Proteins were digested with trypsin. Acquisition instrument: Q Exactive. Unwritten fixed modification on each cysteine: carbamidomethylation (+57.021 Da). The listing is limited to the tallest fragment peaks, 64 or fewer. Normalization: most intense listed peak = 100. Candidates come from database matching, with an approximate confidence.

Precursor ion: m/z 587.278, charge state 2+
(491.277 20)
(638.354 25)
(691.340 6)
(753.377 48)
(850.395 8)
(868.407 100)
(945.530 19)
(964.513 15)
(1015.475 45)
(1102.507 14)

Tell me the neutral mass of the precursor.
The neutral mass is 1172.541 Da, from (m/z − 1.00728) × 2.

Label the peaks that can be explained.
y6 638.354; y7 +D 753.377; y8 +D 868.407; y9 +F 1015.475; y10 +S 1102.507; y8-18 850.395

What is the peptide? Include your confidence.
ASFDDFSSGLK, firm